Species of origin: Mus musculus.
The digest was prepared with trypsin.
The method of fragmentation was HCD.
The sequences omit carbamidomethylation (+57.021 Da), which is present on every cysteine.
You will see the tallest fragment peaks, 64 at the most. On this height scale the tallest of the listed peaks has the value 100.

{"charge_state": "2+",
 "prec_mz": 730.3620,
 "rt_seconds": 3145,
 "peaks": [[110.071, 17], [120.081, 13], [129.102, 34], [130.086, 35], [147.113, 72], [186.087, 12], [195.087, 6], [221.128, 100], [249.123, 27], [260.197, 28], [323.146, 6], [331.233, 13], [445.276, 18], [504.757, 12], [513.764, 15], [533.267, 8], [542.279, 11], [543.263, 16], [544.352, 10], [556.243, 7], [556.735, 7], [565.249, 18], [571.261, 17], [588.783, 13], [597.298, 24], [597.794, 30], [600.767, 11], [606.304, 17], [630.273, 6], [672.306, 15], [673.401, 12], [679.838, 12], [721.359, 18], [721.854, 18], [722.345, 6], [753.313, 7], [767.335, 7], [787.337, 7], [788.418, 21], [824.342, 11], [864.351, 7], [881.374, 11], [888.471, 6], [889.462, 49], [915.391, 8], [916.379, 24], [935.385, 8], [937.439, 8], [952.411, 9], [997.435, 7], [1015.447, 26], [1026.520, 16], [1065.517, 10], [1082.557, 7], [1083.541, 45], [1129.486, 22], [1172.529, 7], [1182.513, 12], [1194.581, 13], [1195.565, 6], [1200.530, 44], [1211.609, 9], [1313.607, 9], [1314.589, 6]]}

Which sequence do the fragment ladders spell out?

The precursor at m/z 730.3620 with charge 2+ has a neutral mass of 1458.709 Da.

y ladder, read from the C-terminal end, beginning with water plus a proton (19.018):
y1 147.113: +128.095 = K
y2 260.197: +113.084 = L/I
y3 331.233: +71.036 = A
y4 445.276: +114.043 = N
y ion 788.418: +343.142 = unidentified residues
y ion 889.462: +101.044 = T
y ion 1026.520: +137.058 = H
y ion 1083.541: +57.021 = G
y ion 1211.609: +128.068 = Q
The gap from the last y ion to the whole peptide (MH+) is 248.11, which corresponds to possibly F + T (order not shown)

b ladder, read from the N-terminal end, beginning with a proton (1.007):
b2 249.123: +248.116 = possibly F + T (order not shown)
b ion 571.261: +322.138 = unidentified residues
b ion 672.306: +101.045 = T
b ion 787.337: +115.031 = tentatively D
b ion 916.379: +129.042 = E
b ion 1015.447: +99.068 = V
b ion 1129.486: +114.039 = N
b ion 1200.530: +71.044 = A
b ion 1313.607: +113.077 = L/I
From the end of the b ladder to the whole peptide (MH+, less water): 128.10 = K

Combined: [248.116 Da]QGHT[115.031 Da]EVNALK. These steps give only the mass of each gap. L = Leu or Ile.

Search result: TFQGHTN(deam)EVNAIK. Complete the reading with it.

TF accounts for the 248.116 gap (calc. 248.116).
N(deam) accounts for the 115.031 gap (calc. 115.027).
Its calculated mass is 1458.710 Da, and the precursor gives 1458.709.

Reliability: near certain
Annotated peaks:
mz,ion
147.113,y1
260.197,y2
331.233,y3
445.276,y4
788.418,y7
889.462,y8
1026.520,y9
513.764,y9++
1083.541,y10
542.279,y10++
1211.609,y11
606.304,y11++
679.838,y12++
249.123,b2
571.261,b5
672.306,b6
787.337,b7
916.379,b8
1015.447,b9
1129.486,b10
565.249,b10++
1200.530,b11
600.767,b11++
1313.607,b12
129.102,y1-H2O
130.086,y1-NH3
504.757,y9-H2O++
533.267,y10-H2O++
1194.581,y11-NH3
597.298,y11-H2O++
597.794,y11-NH3++
997.435,b9-H2O
556.243,b10-H2O++
556.735,b10-NH3++
1182.513,b11-H2O
221.128,a2
543.263,a5
1172.529,a11
721.359,prec-H2O++
721.854,prec-NH3++
186.087,QG internal
195.087,GH internal
323.146,QGH internal
110.071,imm H
120.081,imm F